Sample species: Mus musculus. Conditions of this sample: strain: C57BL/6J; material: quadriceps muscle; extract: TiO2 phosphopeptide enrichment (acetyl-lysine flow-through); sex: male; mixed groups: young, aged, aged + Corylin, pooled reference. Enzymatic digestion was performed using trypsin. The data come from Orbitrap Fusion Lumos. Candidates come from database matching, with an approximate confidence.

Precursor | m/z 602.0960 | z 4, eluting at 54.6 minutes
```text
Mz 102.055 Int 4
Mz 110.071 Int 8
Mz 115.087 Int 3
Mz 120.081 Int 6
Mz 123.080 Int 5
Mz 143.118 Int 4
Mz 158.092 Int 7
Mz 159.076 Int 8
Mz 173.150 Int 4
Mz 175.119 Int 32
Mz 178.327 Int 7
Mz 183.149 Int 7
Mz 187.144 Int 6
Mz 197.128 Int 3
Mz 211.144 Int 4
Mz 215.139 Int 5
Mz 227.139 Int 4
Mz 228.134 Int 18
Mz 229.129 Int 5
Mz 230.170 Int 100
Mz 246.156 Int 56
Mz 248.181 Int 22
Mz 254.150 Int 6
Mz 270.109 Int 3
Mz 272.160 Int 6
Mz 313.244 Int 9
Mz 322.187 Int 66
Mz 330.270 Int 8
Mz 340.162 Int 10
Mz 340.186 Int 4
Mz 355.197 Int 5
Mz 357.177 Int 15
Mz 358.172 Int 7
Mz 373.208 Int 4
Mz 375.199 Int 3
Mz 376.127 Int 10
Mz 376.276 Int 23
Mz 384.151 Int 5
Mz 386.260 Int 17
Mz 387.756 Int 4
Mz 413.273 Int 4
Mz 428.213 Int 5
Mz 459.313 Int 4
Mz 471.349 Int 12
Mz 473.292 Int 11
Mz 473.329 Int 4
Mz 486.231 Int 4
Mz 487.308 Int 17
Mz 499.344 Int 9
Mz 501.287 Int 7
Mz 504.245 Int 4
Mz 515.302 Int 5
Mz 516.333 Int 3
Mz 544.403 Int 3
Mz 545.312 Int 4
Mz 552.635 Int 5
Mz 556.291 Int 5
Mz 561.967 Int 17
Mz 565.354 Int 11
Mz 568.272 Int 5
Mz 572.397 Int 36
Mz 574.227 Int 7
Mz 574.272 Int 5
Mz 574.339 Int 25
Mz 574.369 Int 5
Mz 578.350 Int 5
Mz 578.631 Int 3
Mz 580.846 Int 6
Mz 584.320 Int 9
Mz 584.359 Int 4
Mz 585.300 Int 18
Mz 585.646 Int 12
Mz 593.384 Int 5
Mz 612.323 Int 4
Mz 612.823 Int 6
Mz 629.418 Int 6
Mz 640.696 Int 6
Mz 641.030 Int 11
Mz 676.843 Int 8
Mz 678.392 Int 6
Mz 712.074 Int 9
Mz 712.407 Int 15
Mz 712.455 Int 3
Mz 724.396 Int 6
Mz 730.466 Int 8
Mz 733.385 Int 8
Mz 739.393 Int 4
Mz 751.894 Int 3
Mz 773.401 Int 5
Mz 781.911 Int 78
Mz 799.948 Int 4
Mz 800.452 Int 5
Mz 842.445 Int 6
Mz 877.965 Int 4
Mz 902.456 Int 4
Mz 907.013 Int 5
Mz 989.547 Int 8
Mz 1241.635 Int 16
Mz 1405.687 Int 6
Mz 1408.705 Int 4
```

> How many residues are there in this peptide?
A total of 16 residues.

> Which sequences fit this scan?
TGITLK(tmt)PLEYK(tmt)EHDFR 99%

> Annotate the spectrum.
cleaved tag 230.170; y10 2+ 781.911; y2 322.187; internal TLK(tmt) 572.397; y1 175.119; y13 3+ isotope 712.407; y11 3+ isotope 641.030; y13 3+ 712.074; y8 2+ 676.843; imm. H 110.071; b2 159.076; y9 2+ 733.385; internal PLEYK(tmt)E 989.547; y1-NH3 158.092; b3 272.160; imm. F 120.081; b3-H2O 254.150; y12 3+ 678.392; y11 3+ 640.696; y4 574.272; y10-NH3 2+ 773.401; b4-H2O 355.197; b4 373.208; internal K(tmt)EHD 739.393; b6-H2O 2+ 413.273; imm. E 102.055; y7 2+ 612.323; internal PLE 340.186